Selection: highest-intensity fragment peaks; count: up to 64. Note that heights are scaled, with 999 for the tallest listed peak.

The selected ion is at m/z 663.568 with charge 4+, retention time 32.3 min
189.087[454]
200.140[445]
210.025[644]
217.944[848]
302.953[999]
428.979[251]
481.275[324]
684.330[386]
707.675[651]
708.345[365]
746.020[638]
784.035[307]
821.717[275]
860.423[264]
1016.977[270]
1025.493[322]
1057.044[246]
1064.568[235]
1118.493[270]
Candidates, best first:
* STNLDASENTGNKQDDKSSDKQLR (probable, 90%)
Molecular formula: C104H175N35O46
Calculated monoisotopic mass: 2650.2430 Da
Matched intensity: 42%
Bond coverage: 7 of 23
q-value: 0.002
Observed mass: 2650.243 Da
Order not fixed by the main ion series: S1-T2, N3-L4, S7-N9, T10-D16, K17-K21, Q22-R24
Interpreted peaks: {"707.675": "y19^3", "746.020": "y20^3", "189.087": "b2", "481.275": "y8^2", "1025.493": "y18^2", "821.717": "y22^3", "1118.493": "b21^2", "1016.977": "y18-NH3^2", "860.423": "y15^2"}

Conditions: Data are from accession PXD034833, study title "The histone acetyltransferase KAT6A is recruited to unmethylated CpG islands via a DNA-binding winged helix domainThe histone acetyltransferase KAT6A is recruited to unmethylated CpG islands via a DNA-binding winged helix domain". The sample derives from Homo sapiens. Conditions of this sample: strain: HEK293; material: cells; extract: FLAG immunoprecipitation. Protease: trypsin. Fragmentation: HCD; instrument: Q Exactive HF.